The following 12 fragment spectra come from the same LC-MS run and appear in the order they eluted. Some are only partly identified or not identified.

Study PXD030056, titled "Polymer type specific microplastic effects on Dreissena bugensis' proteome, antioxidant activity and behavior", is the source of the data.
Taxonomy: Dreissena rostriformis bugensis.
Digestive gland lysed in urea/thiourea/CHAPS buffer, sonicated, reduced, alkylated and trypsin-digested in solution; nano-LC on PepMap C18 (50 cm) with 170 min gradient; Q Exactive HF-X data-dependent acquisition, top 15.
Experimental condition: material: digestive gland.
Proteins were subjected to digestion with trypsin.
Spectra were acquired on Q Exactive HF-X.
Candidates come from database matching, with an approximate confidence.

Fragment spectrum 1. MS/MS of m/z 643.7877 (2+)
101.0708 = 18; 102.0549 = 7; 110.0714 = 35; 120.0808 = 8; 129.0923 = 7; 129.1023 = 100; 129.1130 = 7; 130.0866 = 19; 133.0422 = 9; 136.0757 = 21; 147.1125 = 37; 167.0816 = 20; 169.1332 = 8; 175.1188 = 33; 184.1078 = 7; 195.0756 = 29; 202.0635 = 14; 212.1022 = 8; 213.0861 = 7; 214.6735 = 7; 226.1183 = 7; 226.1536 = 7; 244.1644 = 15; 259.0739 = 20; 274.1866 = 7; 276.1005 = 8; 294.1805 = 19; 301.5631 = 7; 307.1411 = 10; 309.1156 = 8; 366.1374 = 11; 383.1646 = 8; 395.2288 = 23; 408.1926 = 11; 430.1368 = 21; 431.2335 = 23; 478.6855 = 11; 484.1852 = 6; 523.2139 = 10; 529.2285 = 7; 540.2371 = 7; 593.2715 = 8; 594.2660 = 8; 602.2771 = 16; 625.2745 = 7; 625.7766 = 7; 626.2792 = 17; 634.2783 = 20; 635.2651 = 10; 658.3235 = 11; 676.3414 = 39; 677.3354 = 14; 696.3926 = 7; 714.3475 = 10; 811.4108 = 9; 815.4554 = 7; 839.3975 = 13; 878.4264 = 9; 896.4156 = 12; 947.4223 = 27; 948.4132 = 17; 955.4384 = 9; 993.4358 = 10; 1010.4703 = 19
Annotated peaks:
129.1023: y1-H2O
676.3414: y6
147.1125: y1
110.0714: immonium H
395.2288: y3
136.0757: immonium Y
430.1368: b4-NH3
259.0739: b2-NH3
634.2783: precursor-H2O^2
130.0866: y1-NH3
294.1805: y2
1010.4703: y9
101.0708: a1
839.3975: y7
896.4156: y8
658.3235: y6-H2O
993.4358: y9-NH3
878.4264: y8-H2O
212.1022: b2-CH4SO
383.1646: b4-CH4SO
276.1005: b2
120.0808: immonium F
Peptide call: QM(ox)NGYGSHTFK as its M+1 isotope (0.99)

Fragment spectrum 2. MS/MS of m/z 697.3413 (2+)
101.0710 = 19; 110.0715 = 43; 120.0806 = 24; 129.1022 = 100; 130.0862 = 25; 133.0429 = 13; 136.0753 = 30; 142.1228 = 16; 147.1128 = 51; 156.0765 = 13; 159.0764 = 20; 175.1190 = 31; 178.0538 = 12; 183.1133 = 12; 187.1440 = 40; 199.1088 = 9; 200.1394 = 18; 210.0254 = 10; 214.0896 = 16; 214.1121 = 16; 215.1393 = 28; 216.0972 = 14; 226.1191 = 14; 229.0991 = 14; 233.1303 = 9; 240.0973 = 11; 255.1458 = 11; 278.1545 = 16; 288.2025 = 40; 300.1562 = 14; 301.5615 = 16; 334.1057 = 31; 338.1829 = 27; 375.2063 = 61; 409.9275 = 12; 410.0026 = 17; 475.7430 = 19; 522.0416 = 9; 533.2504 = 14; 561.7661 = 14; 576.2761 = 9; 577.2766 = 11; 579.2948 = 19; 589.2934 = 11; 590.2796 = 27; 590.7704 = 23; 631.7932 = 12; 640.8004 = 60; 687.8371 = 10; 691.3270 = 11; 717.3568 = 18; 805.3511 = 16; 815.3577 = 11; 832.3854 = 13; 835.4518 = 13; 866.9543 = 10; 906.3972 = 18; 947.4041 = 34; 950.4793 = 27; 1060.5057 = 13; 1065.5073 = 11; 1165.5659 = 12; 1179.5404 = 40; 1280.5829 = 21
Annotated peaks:
129.1022: y1-H2O
375.2063: y3
640.8004: y12^2
147.1128: y1
187.1440: a2
1179.5404: y11
215.1393: b2
590.2796: y11^2
950.4793: y8
130.0862: y1-NH3
120.0806: immonium F
1280.5829: y12
579.2948: y5
101.0710: immonium Q
475.7430: y8^2
278.1545: y2
216.0972: int TGG
561.7661: y10^2
533.2504: y9^2
835.4518: y7
631.7932: y12-H2O^2
1065.5073: y9
Peptide call: ITGGN(deam)DKQGFPMK (0.99)

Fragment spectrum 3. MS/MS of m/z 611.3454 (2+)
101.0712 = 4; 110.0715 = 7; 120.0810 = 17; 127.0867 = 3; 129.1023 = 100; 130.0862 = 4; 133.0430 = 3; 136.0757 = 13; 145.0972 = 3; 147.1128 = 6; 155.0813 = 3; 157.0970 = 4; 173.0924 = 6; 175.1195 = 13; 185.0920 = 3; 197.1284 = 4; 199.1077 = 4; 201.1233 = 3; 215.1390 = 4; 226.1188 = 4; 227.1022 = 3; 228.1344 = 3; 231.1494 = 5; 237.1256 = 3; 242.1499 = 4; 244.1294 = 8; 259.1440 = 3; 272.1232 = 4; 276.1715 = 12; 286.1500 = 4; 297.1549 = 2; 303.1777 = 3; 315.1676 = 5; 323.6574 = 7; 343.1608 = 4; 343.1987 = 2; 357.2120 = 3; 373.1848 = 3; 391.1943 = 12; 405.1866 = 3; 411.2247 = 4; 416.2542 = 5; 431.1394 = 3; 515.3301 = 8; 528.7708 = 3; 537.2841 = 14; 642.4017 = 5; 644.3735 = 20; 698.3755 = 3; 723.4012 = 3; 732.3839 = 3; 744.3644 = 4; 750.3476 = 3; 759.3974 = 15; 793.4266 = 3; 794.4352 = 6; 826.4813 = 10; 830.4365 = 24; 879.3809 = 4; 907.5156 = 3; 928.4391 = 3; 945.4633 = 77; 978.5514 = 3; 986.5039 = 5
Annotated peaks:
129.1023: y1-H2O
136.0757: immonium Y
244.1294: b3
173.0924: b2
147.1128: y1
794.4352: y7
315.1676: b4
130.0862: y1-NH3
226.1188: b3-H2O
723.4012: y6
145.0972: a2
907.5156: y8
155.0813: b2-H2O
978.5514: y9
297.1549: b4-H2O
Peptide call: TAAAIAYGLDKK (0.90)

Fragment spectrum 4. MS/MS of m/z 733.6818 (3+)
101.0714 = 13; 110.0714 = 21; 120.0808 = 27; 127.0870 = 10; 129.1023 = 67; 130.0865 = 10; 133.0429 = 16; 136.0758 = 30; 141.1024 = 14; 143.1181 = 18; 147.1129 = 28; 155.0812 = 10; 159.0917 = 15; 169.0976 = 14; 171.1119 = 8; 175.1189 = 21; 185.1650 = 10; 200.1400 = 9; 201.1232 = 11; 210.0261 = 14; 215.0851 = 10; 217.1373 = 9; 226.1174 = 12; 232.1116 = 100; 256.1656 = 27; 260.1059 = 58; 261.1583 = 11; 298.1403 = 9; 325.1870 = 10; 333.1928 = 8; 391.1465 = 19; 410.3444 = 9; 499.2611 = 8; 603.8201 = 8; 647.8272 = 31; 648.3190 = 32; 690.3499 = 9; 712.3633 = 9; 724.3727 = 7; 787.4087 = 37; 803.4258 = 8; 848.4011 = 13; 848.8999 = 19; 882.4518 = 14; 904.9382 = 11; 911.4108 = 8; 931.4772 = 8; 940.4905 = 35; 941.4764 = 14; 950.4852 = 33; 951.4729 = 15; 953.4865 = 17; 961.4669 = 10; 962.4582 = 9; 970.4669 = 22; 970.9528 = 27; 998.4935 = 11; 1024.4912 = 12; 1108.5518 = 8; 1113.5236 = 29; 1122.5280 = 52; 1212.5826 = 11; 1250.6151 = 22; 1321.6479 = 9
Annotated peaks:
232.1116: a2
260.1059: b2
1122.5280: y9
787.4087: y6
950.4852: y7
136.0758: immonium Y
1250.6151: y10
970.4669: y17^2
175.1189: y1
391.1465: b3
848.8999: y15^2 M+1
133.0429: a1
848.4011: y15^2
904.9382: y16^2
961.4669: y17-H2O^2
690.3499: y5
1321.6479: y11
Peptide call: C(cam)VMLSGETAKGDYPLEC(cam)LR (0.99)

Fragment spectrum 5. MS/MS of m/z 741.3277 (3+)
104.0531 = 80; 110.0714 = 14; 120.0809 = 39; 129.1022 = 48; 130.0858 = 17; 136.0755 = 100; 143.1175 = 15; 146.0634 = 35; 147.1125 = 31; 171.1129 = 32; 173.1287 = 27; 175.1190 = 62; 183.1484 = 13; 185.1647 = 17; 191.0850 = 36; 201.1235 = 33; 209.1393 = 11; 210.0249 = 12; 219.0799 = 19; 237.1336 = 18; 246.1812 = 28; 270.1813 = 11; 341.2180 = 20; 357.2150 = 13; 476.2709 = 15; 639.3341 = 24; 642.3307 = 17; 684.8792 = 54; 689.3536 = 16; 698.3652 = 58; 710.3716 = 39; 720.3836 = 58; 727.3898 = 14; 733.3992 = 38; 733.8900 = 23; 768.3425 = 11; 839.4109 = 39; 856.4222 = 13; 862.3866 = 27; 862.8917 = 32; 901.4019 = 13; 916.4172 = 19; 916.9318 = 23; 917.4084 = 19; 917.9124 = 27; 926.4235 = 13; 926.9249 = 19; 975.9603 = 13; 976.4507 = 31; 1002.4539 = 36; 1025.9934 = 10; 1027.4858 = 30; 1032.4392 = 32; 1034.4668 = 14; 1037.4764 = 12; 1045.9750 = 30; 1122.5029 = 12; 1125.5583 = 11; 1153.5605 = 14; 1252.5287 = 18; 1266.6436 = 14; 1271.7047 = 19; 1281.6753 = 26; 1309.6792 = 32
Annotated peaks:
136.0755: immonium Y
104.0531: immonium M
129.1022: y1-H2O
839.4109: y7
710.3716: y6
191.0850: a2
1002.4539: y18^2
1032.4392: b10
147.1125: y1
1027.4858: y9
1045.9750: y19^2
246.1812: y2
639.3341: y5
219.0799: b2
1252.5287: b12
130.0858: y1-NH3
476.2709: y4
357.2150: y3-H2O
Peptide call: MSGN(deam)GRELGEYGMEAYTEVK (0.90)

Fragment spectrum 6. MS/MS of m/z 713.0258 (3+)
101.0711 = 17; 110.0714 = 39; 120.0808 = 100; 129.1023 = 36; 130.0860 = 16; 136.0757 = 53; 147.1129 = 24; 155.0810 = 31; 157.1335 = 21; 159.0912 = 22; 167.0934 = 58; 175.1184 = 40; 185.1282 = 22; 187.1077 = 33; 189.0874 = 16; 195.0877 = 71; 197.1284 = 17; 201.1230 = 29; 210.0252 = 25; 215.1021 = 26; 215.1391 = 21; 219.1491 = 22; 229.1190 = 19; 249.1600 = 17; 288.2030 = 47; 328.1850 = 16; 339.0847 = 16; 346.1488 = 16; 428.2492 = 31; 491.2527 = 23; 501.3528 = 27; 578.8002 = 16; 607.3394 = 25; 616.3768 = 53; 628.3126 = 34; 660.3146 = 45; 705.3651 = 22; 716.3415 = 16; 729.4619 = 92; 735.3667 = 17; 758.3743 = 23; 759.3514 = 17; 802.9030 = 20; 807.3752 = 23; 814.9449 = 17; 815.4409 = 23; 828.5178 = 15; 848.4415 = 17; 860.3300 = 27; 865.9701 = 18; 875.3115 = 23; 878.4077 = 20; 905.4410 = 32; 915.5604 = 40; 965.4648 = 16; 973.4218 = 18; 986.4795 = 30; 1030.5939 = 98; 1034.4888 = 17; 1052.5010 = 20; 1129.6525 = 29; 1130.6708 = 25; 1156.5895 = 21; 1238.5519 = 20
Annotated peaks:
120.0808: immonium F
1030.5939: y9
729.4619: y6
195.0877: b2
167.0934: a2
136.0757: immonium Y
616.3768: y5
915.5604: y8
110.0714: immonium H
129.1023: y1-H2O
986.4795: b18-NH3^2
501.3528: y4
147.1129: y1
328.1850: int VLD
130.0860: y1-NH3
Peptide call: GHYTEGAELFDSVLDVVRK as its M+2 isotope (0.90)

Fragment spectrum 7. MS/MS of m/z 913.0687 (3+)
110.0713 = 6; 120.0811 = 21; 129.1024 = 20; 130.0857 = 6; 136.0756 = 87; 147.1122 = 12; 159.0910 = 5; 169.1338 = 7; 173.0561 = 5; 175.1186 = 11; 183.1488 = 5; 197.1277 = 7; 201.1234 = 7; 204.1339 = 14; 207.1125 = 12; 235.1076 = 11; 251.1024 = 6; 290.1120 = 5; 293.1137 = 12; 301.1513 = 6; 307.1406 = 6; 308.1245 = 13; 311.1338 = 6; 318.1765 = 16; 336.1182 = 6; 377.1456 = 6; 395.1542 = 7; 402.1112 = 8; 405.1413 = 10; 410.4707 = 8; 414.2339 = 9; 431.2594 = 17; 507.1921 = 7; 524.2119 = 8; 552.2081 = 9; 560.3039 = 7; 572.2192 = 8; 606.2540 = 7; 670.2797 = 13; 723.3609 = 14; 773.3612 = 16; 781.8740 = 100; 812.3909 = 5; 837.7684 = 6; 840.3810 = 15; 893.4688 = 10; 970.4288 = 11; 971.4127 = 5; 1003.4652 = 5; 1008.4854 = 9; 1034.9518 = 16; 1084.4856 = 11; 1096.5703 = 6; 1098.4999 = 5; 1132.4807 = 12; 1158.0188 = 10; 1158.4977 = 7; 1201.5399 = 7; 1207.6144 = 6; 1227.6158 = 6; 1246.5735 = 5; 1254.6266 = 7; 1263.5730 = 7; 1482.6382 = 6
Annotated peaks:
781.8740: y14^2
136.0756: immonium Y
120.0811: immonium F
129.1024: y1-H2O
431.2594: y4
318.1765: y3
1034.9518: y18^2
773.3612: y14-NH3^2
204.1339: y2
723.3609: y6
670.2797: int PRDADD
308.1245: a3
293.1137: int YE
147.1122: y1
207.1125: int SF-CO
1084.4856: y19^2
235.1076: int SF
970.4288: y17^2
405.1413: b4-H2O
1158.0188: y20^2
893.4688: y8
414.2339: y4-NH3
1008.4854: y9
552.2081: b5-H2O
1201.5399: y21^2
560.3039: y5
336.1182: b3
251.1024: int YS
301.1513: y3-NH3
130.0857: y1-NH3
173.0561: b2
Peptide call: N(deam)GYSFVEFDDPRDADDAVYELNGK (0.98)

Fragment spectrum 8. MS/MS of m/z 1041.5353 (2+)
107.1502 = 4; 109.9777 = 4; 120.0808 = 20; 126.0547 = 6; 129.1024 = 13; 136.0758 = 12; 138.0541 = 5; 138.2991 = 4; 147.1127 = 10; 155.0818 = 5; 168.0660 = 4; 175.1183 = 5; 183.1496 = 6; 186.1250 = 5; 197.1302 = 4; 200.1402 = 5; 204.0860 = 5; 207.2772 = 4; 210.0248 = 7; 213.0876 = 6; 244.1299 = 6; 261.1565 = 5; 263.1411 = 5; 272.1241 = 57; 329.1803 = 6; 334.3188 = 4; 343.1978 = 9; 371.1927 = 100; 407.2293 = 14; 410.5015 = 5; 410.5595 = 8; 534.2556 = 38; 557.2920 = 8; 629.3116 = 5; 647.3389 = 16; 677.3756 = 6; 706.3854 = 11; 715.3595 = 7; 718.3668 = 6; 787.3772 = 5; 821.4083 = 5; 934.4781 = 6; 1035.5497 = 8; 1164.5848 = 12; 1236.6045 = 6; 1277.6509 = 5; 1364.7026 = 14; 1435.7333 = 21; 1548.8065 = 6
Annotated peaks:
371.1927: b3
272.1241: b2
534.2556: b4
1435.7333: y13
647.3389: b5
407.2293: y3
1364.7026: y12
129.1024: y1-H2O
1164.5848: y10
136.0758: immonium Y
706.3854: y6
147.1127: y1
343.1978: a3
1035.5497: y9
1548.8065: y14
244.1299: a2
718.3668: b6
1277.6509: y11
186.1250: int GK
821.4083: y7
Peptide call: (carb)-DIVYIASLETLDNGKPYK (0.90)

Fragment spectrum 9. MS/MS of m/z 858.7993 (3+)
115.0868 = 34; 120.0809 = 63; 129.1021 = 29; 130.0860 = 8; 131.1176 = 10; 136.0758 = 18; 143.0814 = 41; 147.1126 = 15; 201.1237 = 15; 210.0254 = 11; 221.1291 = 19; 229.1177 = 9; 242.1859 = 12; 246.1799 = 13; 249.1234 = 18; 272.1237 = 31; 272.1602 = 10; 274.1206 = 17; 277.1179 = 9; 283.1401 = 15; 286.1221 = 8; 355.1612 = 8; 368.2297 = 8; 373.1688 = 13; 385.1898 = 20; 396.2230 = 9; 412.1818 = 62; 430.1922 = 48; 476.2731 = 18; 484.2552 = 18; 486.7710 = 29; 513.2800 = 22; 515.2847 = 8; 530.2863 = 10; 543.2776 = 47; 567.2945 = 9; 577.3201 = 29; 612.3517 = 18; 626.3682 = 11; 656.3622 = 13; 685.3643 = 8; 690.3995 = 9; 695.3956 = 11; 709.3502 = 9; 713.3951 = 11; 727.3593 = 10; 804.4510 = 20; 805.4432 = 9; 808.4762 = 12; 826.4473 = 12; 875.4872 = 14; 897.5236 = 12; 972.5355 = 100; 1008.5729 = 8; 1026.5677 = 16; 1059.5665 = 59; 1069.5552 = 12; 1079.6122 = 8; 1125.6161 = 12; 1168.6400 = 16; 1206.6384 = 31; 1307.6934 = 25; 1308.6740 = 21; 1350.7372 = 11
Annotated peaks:
972.5355: y9
120.0809: immonium F
412.1818: b4-H2O
1059.5665: y10
430.1922: b4
543.2776: b5
143.0814: b1
115.0868: a1
1206.6384: y11
272.1237: b2
486.7710: y9^2
129.1021: y1-H2O
577.3201: y5
1307.6934: y12
804.4510: y7
385.1898: int PGMV
221.1291: int TF-CO
484.2552: int PGMVV
249.1234: int TF
476.2731: y4
1168.6400: b11
283.1401: int PAN
201.1237: int VT
147.1126: y1
875.4872: y8
373.1688: b3
656.3622: b6
246.1799: y2
1069.5552: b10
242.1859: int LK
1350.7372: b13-H2O
272.1602: int TGI
530.2863: y10^2
690.3995: y6
396.2230: int PANI
229.1177: int EV
355.1612: b3-H2O
286.1221: int PGM
515.2847: a5
130.0860: y1-NH3
Peptide call: (carb)-VETGILKPGMVVTFSPANITTEVK (0.90)

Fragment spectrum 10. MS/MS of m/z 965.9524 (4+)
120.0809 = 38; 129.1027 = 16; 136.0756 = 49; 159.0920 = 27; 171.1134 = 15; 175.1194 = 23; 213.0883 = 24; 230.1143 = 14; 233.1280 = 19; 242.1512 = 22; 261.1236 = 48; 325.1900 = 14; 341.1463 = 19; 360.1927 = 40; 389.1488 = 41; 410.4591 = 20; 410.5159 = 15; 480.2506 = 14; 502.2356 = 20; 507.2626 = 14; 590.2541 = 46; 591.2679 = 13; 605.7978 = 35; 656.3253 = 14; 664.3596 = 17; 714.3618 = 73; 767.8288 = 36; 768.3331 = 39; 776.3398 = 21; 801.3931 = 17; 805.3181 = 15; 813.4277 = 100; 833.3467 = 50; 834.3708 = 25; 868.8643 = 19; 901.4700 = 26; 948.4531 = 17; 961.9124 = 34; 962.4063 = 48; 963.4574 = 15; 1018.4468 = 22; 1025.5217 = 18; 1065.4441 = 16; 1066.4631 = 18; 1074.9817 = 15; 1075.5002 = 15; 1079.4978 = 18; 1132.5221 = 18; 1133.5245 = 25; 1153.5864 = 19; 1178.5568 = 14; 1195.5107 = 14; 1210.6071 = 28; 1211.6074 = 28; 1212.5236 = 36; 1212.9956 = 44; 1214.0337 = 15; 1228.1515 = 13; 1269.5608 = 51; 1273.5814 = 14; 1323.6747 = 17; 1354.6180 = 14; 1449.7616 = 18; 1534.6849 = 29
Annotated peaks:
813.4277: b7
714.3618: b6
833.3467: y7
962.4063: y16^2 M+1
590.2541: y5
389.1488: int LC(cam)D
768.3331: y13^2 M+1
1212.5236: y20^2
767.8288: y13^2
605.7978: b11^2
961.9124: y16^2
1534.6849: y13
1211.6074: b11 M+1
1210.6071: b11
159.0920: immonium W
213.0883: int PD
175.1194: y1
1018.4468: y17^2
776.3398: y6
502.2356: int LLC(cam)D
1153.5864: b10
868.8643: y15^2
341.1463: int PDQ
1025.5217: b9
1132.5221: y19^2
1066.4631: y18-NH3^2
1323.6747: b12
1065.4441: y9
171.1134: int GL
1074.9817: y18^2
Peptide call: IMRPTDVPDQGLLC(cam)DLLWSDPDKETMGWGENDR as its M+1 isotope (0.99)

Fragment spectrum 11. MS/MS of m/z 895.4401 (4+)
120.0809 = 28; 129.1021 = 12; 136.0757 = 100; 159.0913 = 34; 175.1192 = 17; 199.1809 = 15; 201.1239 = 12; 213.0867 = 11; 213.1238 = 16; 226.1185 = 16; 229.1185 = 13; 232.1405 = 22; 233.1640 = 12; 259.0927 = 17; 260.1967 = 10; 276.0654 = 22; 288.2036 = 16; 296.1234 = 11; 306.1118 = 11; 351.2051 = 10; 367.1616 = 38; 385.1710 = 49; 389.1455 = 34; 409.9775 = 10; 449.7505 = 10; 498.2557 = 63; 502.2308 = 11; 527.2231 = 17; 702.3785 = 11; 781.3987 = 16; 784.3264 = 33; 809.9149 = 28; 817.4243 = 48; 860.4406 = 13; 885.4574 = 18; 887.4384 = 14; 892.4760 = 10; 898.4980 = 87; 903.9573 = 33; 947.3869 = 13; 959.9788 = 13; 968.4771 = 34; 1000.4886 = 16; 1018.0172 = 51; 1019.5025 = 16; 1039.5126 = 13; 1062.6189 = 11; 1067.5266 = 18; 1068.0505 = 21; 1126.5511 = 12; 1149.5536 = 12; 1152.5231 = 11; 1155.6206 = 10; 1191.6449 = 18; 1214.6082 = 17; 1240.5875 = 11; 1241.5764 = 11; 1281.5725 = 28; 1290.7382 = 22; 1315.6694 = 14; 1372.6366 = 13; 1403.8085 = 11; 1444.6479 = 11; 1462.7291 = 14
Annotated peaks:
136.0757: immonium Y
498.2557: b5
1018.0172: y18^2
385.1710: b4
367.1616: b4-H2O
159.0913: immonium W
968.4771: y17^2
903.9573: y16^2
120.0809: immonium F
1281.5725: b13
809.9149: y14^2
885.4574: y7
1214.6082: y10
527.2231: int PWGAD
1000.4886: y8
1462.7291: y12
1315.6694: y11
860.4406: y15^2
229.1185: int VE
201.1239: int VE-CO
129.1021: y1-H2O
296.1234: b3-H2O
1444.6479: b14
213.0867: b2
1152.5231: b12
260.1967: y2
Peptide call: DPTAIPWGADGAEYVVESTGVFTTIDKC(cam)EAHLK as its M+1 isotope (0.99)

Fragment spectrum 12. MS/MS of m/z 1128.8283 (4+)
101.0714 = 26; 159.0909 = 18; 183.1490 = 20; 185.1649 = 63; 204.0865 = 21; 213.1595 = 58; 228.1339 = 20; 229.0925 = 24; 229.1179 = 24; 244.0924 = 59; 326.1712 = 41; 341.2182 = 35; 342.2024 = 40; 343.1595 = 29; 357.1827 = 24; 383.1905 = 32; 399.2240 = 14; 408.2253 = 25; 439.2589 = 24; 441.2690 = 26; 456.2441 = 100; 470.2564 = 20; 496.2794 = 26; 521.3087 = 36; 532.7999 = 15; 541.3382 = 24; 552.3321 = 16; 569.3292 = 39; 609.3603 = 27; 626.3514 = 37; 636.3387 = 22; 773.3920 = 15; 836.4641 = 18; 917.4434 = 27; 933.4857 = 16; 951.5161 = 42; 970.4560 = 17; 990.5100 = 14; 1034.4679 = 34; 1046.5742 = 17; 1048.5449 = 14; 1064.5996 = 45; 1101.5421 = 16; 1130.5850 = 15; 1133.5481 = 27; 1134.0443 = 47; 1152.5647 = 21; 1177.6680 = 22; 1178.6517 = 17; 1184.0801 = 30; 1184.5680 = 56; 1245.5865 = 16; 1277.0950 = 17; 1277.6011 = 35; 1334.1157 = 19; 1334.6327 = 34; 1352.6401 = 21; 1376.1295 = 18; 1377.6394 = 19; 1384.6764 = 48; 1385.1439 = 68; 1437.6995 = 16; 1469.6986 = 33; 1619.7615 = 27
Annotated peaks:
456.2441: b4
185.1649: a2
213.1595: b2
1064.5996: b10
951.5161: b9
326.1712: int PID
342.2024: int IDL
569.3292: b5
626.3514: b6
521.3087: y4
341.2182: b3
383.1905: int DLGP
343.1595: int VQD
101.0714: immonium Q
441.2690: int DLLV
408.2253: y3
541.3382: a5
636.3387: y5
159.0909: immonium W
773.3920: y6
Peptide call: IVQDLGPIDLLVNNAGITNWTGFLDVTKQELDNMHDINFK as its M+1 isotope (0.65); alternatively IVQDLGPIDLLVNN(deam)AGITNWTGFLDVTKQELDNMHDINFK (0.05); alternatively IVQDLGPIDLLVN(deam)NAGITNWTGFLDVTKQELDNMHDINFK (0.05); alternatively IVQDLGPIDLLVNNAGITN(deam)WTGFLDVTKQELDNMHDINFK (0.05)
Either deamidation, or the instrument picked a heavier isotope.